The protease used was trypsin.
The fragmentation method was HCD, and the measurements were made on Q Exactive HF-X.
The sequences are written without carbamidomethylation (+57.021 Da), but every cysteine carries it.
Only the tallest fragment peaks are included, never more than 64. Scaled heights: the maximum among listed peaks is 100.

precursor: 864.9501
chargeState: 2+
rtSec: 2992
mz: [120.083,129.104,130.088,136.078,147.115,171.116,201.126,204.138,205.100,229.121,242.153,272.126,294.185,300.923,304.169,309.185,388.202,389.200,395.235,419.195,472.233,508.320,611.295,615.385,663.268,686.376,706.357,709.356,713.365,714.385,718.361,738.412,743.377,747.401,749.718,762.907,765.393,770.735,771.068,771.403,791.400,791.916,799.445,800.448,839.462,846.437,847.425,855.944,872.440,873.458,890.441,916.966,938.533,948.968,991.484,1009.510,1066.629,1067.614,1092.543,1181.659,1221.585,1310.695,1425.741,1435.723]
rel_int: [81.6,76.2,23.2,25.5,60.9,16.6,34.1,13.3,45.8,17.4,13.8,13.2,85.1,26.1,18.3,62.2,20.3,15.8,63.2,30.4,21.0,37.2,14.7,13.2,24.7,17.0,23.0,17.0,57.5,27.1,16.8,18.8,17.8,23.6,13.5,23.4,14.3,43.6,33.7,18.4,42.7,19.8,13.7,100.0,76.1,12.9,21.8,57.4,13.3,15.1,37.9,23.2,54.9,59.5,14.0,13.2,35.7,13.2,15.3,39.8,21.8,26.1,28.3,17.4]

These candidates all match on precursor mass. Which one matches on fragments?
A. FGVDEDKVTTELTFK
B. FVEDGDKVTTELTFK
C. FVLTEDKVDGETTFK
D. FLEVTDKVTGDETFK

Option A. Matched b and y ions: 22 for A, 17 for B, 6 for C and 6 for D.

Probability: 99%
Ions assigned: 294.185 = y2; 120.083 = imm F; 129.104 = y1-H2O; 839.462 = y7; 395.235 = y3; 147.115 = y1; 713.365 = y12++; 855.944 = p-H2O++; 938.533 = y8; 205.100 = b2; 1181.659 = y10; 890.441 = b8; 508.320 = y4; 1066.629 = y9; 201.126 = VT internal; 419.195 = b4; 1425.741 = y12; 1310.695 = y11; 663.268 = b6; 762.907 = y13++; 130.088 = y1-NH3; 1221.585 = b11; 738.412 = y6; 304.169 = b3; 1435.723 = b13; 709.356 = b13-H2O++; 718.361 = b13++; 1092.543 = b10; 611.295 = b11++; 991.484 = b9; 872.440 = b8-H2O; 272.126 = GVD internal